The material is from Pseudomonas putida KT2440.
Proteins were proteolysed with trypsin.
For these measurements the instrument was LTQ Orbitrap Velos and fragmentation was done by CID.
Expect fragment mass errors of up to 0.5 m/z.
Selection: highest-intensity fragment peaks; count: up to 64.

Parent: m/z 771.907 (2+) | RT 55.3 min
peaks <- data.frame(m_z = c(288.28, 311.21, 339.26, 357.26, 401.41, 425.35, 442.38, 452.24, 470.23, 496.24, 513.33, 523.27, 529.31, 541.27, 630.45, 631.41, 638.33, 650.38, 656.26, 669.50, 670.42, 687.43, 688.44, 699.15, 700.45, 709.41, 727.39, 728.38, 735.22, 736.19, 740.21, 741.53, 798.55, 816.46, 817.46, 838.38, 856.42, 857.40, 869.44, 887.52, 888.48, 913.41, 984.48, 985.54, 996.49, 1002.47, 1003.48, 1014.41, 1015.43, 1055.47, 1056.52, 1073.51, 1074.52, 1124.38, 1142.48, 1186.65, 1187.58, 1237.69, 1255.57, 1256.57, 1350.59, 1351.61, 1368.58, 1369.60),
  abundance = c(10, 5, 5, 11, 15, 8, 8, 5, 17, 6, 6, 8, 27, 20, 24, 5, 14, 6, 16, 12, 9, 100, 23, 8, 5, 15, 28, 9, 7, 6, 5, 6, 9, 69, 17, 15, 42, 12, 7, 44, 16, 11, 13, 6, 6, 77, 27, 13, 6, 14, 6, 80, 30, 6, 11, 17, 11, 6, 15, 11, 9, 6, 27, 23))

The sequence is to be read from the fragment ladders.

Precursor neutral mass is 1541.799 Da (m/z 771.907, charge state 2+).

Reading the y ions from the C-terminus, with water plus a proton (19.018) as the start:
y2 288.28: +269.26 = perhaps L/I + R (order unknown)
y3 401.41: +113.13 = L/I
y4 529.31: +127.90 = K/Q
y5 630.45: +101.14 = T
y6 687.43: +56.98 = G
y7 816.46: +129.03 = E
y8 887.52: +71.06 = A
y9 1002.47: +114.95 = D
y10 1073.51: +71.04 = A
y11 1186.65: +113.14 = L/I
Remainder from the last y ion to MH+: 356.16 = a stretch that the mass alone does not identify

b series (read from the N-terminus; start 1.007, a proton):
b? 357.26: +356.25 = a stretch that the mass alone does not identify
b? 470.23: +112.97 = L/I
b? 541.27: +71.04 = A
b? 656.26: +114.99 = D
b? 727.39: +71.13 = A
b? 856.42: +129.03 = E
b? 913.41: +56.99 = G
b? 1014.41: +101.00 = T
b? 1142.48: +128.07 = K/Q
b? 1255.57: +113.09 = L/I
b? 1368.58: +113.01 = L/I
From: last b ion; to: whole peptide (MH+ - H2O); difference: 156.22 = R

The steps fix <gap 356.25>LADAEGT(K/Q)LLR, where a mass stands for residues that they leave open. Each L may be isoleucine.

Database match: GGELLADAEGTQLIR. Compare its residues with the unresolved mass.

GGEL accounts for the 356.25 gap (calc. 356.170).
Its calculated mass is 1541.805 Da, and the precursor gives 1541.799.

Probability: 99%
Assigned peaks: {"y2 +IR": 288.28, "y3 +L": 401.41, "y4 +Q": 529.31, "y5 +T": 630.45, "y6 +G": 687.43, "y7 +E": 816.46, "y8 +A": 887.52, "y9 +D": 1002.47, "y10 +A": 1073.51, "y11 +L": 1186.65, "y12(2+) +L": 650.38, "b4": 357.26, "b5 +L": 470.23, "b6 +A": 541.27, "b7 +D": 656.26, "b8 +A": 727.39, "b9 +E": 856.42, "b10 +G": 913.41, "b11 +T": 1014.41, "b12 +Q": 1142.48, "b13 +L": 1255.57, "b14 +I": 1368.58, "y8-18": 869.44, "y9-18": 984.48, "b4-18": 339.26, "b5-18": 452.24, "b6-18": 523.27, "b7-18": 638.33, "b8-18": 709.41, "b9-18": 838.38, "b11-18": 996.49, "b12-18": 1124.38, "b13-18": 1237.69, "b14-18": 1350.59, "a6": 513.33, "y5 iso1": 631.41, "y6 iso1": 688.44, "b8 iso1": 728.38, "y7 iso1": 817.46, "b9 iso1": 857.40, "y8 iso1": 888.48, "y9 iso1": 1003.48, "b11 iso1": 1015.43, "y10 iso1": 1074.52, "y11 iso1": 1187.58, "b13 iso1": 1256.57, "b14 iso1": 1369.60}